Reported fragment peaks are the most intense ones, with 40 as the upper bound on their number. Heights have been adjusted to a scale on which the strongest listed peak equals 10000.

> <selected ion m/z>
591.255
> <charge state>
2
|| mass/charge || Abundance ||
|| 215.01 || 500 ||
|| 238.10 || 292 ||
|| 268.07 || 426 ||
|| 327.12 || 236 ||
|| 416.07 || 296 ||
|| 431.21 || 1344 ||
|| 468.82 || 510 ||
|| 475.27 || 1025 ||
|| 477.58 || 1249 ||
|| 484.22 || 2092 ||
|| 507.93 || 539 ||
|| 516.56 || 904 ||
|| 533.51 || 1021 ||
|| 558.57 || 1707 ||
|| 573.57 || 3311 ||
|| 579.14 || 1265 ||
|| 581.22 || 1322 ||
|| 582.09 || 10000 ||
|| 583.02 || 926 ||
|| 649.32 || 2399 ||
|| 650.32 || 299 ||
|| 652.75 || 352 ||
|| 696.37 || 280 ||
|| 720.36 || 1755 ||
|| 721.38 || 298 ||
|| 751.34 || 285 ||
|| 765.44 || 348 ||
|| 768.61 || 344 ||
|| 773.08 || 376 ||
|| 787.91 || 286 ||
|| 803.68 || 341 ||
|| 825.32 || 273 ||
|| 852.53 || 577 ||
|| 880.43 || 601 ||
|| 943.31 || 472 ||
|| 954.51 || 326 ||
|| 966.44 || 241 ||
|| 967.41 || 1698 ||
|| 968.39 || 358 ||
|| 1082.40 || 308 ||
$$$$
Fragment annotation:
b2	215.01
y2	268.07
y3	431.21
y8-H2O++	475.27
y8++	484.22
parent-H2O++	582.09
y5	649.32
y5 isotope	650.32
y6	720.36
y6 isotope	721.38
b7	751.34
y7	880.43
y8	967.41
y8 isotope	968.39
y9	1082.40
Best match: VDSC[+57.0215]ASMYSR[+6.0201] - near certain
Modifications: carbamidomethylation on C4 and a heavy SILAC label on R10
Chemical formula: C40[13C]6H74N14O18S2
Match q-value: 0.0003
Protein: AP-3 complex subunit delta-1 (AP3D1, O14617)
Species: Homo sapiens

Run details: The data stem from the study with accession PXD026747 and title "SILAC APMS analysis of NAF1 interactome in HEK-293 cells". In terms of species, the sample is from Homo sapiens. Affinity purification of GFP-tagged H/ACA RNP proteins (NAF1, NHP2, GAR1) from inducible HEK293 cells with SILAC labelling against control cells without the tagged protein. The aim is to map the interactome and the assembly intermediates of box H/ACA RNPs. Conditions of this sample: strain: Flp-In T-REx 293; material: cells; time: 3 h induction. The digestion used trypsin. Instrument: LTQ Orbitrap Elite. Expect fragment mass errors of up to 0.5 m/z.